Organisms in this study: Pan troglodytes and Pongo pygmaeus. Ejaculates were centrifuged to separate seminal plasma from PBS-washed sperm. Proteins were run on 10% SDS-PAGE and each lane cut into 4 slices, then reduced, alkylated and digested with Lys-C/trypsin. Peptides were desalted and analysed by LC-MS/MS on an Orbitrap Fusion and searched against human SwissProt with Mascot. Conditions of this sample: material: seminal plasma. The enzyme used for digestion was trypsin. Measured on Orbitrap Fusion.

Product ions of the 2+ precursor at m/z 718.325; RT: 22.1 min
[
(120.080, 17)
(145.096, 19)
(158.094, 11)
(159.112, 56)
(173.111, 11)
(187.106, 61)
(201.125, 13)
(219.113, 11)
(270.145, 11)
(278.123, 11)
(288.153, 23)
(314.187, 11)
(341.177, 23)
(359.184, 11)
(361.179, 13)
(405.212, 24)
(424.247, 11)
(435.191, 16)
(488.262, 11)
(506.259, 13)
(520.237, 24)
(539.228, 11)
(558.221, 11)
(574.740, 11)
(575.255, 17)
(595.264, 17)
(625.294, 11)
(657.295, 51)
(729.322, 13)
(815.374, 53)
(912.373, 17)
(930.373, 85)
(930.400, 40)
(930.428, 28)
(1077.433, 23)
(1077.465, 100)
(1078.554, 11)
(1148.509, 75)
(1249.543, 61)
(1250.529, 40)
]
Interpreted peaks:
ion	m/z
y3	405.21
y4	520.24
y5	657.30
y7	815.37
y8	930.40
y9	1077.47
y9^2	539.23
y10	1148.51
y11	1249.54
b2	187.11
b3	288.15
b5	506.26
y1-NH3	158.09
y8-H2O	912.37
b3-H2O	270.15
b4-H2O	341.18
a2	159.11
int VT	201.13
int AF	219.11
int TAFD	435.19
Imm-F	120.08
Match: SVTAFDSAHDTER (confidence 99%)
Modifications: none
Chemical formula: C59H90N18O24
Calculated mass: 1434.6375 Da
Matched intensity: 66%
Backbone bonds with an ion: 8 of 12
Protein: Protein-glutamine gamma-glutamyltransferase 4 (TGM4, Q3I1X4)
Residues: 288-300
Precursor neutral mass: 1434.635 Da
Stretches of unproven order: S1-V2, S7-A8, T11-R13